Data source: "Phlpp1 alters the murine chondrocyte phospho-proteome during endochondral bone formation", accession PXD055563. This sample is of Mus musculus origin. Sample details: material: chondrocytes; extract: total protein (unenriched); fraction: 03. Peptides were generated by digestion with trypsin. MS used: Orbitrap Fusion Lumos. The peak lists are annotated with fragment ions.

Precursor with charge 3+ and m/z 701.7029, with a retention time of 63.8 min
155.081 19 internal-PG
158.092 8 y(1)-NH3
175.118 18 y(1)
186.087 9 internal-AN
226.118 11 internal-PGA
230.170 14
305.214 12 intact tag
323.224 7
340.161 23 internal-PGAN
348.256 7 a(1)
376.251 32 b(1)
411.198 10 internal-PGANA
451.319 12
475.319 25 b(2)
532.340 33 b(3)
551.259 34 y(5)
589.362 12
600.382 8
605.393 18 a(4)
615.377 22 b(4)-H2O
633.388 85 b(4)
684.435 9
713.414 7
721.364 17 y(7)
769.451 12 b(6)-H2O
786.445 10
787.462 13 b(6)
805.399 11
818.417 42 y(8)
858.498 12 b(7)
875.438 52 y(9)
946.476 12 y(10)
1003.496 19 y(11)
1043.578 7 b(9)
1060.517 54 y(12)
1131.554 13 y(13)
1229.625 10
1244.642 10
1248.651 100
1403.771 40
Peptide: [TMTpro]-AVGTPGANAGGAGPGISAMSR (prob. 0.99)
Mods: a TMTpro tag on the N-terminus
Elemental formula: C81[13C]7H148N26[15N]2O29S
Calculated monoisotopic mass: 2102.0863 Da
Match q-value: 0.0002
From protein: Protein PRRC2A (Prrc2a, Q7TSC1)
Species: Mus musculus
Neutral mass: 2102.087 Da